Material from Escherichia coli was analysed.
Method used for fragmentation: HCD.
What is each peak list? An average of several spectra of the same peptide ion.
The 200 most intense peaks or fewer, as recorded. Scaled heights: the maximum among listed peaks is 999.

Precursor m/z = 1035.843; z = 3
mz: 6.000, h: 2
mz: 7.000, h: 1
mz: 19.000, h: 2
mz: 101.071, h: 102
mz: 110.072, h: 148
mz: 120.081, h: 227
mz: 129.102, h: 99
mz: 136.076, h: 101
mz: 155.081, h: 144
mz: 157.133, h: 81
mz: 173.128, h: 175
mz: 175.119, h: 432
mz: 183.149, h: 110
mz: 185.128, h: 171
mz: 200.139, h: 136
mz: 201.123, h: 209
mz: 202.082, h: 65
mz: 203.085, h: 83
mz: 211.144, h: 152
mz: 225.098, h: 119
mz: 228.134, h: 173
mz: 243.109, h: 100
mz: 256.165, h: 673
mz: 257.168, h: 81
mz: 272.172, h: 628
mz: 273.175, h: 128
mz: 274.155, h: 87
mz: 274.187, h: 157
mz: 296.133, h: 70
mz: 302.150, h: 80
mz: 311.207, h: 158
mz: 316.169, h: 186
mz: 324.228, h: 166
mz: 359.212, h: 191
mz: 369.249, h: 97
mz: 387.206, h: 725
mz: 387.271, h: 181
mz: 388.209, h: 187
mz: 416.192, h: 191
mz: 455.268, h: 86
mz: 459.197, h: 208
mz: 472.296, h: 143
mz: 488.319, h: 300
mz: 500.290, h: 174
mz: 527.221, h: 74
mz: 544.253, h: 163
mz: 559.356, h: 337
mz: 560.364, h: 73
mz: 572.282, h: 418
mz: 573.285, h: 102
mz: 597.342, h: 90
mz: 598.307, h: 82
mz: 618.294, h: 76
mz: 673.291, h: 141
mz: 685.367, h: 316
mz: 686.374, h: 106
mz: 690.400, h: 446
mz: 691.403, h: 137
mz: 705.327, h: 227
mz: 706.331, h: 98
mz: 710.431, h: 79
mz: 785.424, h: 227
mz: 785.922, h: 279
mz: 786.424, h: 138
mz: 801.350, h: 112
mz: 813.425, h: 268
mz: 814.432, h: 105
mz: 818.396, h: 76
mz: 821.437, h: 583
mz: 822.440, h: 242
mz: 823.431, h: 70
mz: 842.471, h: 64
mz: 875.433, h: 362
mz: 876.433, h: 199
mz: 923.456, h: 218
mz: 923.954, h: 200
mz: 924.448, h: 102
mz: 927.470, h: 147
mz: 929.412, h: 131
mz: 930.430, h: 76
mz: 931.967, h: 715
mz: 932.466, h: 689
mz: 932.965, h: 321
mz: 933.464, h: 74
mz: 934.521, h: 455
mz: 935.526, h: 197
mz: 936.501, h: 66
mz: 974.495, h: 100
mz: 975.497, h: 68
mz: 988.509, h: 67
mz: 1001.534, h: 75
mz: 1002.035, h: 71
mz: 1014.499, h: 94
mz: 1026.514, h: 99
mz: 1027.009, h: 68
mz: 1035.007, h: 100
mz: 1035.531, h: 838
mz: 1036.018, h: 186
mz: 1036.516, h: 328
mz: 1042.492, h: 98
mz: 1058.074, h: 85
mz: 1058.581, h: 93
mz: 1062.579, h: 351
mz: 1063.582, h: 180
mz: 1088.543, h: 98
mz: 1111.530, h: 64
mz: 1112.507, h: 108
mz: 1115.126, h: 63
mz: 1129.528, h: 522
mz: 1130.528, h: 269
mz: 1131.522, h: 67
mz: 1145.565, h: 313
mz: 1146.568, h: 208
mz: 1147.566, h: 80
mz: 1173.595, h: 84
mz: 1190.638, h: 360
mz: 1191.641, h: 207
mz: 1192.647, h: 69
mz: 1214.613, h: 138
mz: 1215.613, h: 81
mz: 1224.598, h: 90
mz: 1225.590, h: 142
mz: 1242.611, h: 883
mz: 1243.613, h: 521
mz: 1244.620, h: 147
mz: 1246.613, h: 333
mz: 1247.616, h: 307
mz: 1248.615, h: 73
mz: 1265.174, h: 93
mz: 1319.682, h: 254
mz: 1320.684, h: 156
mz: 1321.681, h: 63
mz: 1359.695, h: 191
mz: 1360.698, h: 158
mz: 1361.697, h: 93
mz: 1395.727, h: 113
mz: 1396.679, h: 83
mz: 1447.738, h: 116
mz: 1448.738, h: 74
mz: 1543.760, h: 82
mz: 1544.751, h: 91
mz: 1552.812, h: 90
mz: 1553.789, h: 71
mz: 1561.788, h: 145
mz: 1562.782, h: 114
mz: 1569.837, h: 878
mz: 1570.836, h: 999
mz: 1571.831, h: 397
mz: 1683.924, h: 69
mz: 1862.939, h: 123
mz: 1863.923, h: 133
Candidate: HSAYILQNSDLPGFN[Deamidated]QEQQLMMATLVR, secure, 99%
PTMs: deamidation on N15
Elemental formula: C135H213N37O43S2
Calculated monoisotopic mass: 3104.5059 Da
Stretches of unproven order: H1-S2, P12-G13
Ions assigned: imm Q at 101.07, imm H at 110.07, imm F at 120.08, imm Y at 136.08, int(PG) at 155.08, y1 at 175.12, int(LP-CO) at 183.15, int(NS) at 202.08, int(MA) at 203.09, int(LP) at 211.14, b2 at 225.10, int(QN) at 243.11, y2 at 274.19, b3 at 296.13, int(PGF) at 302.15, y3 at 387.27, b4 at 459.20, y4 at 488.32, y5 at 559.36, y5 M+1 at 560.36, b5 at 572.28, b5 M+1 at 573.29, b6 at 685.37, b6 M+1 at 686.37, y6 at 690.40, y6 M+1 at 691.40, a7 at 785.42, a7 M+1 at 786.42, b7 at 813.43, b7 M+1 at 814.43, y7 at 821.44, y7 M+1 at 822.44, y7 M+2 at 823.43, y16-H2O^2+ at 923.46, y16-H2O^2+ M+1 at 923.95, y16-H2O^2+ M+2 at 924.45, b8 at 927.47, y8 at 934.52, y8 M+1 at 935.53, b9 at 1014.50, y9 at 1062.58, y9 M+1 at 1063.58, b10-NH3 at 1112.51, b10 at 1129.53, b10 M+1 at 1130.53, b10 M+2 at 1131.52, y10 at 1190.64, y10 M+1 at 1191.64, y10 M+2 at 1192.65, a11 at 1214.61, a11 M+1 at 1215.61, b11-H2O at 1224.60, b11-NH3 at 1225.59, b11 at 1242.61, b11 M+1 at 1243.61, b11 M+2 at 1244.62, y11 at 1319.68, y11 M+1 at 1320.68, y11 M+2 at 1321.68, b13 at 1396.68, y12 at 1447.74, y12 M+1 at 1448.74, b14 at 1543.76, y13-H2O at 1544.75